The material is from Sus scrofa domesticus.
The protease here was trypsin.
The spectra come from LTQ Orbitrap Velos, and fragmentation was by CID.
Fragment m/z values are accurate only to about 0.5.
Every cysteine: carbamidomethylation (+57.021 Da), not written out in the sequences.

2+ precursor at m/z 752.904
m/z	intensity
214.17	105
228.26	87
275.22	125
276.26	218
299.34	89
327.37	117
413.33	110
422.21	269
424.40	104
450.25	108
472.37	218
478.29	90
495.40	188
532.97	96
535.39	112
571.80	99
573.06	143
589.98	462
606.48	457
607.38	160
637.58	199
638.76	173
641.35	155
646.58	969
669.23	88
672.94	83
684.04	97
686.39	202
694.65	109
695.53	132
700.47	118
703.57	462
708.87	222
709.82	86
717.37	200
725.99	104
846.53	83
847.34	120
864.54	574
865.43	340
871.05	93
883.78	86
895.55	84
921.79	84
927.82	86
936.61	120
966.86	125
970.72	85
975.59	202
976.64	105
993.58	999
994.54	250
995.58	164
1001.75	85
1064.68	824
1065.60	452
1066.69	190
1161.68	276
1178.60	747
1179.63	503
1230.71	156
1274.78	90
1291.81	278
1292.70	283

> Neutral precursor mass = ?
M = (m/z − 1.00728) × 2 = 1503.793 Da.

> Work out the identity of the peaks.
b_2 (214.17), y_2 (275.22), a_3 (299.34), b_3 (327.37), a_4 (413.33), y_3 (422.21), b_5-NH3 (495.40), y_9²⁺ (532.97), y_4 (535.39), y_10²⁺ (589.98), y_5 (606.48), y_5 isotope (607.38), b_6 (641.35), y_11²⁺ (646.58), y_12²⁺ (703.57), y_7-H2O (846.53), y_7 (864.54), y_7 isotope (865.43), y_8-H2O (975.59), y_8-H2O isotope (976.64), y_8 (993.58), y_8 isotope (994.54), y_9 (1064.68), y_9 isotope (1065.60), y_10-NH3 (1161.68), y_10 (1178.60), y_10 isotope (1179.63), b_11 (1230.71), y_11-NH3 (1274.78), y_11 (1291.81), y_11 isotope (1292.70)

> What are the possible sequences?
VNLNAEEEALFKK, probability 0.99

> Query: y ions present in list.
y2, y3, y4, y5, y7, y8, y9, y10, y11 and y12.

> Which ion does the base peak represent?
Ion y_8 is the peak at m/z 993.58: the last 8 residues (EEEALFKK), charge 1+.

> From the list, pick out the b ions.
b2, b3, b6 and b11.

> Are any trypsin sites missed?
n = 1; after K12.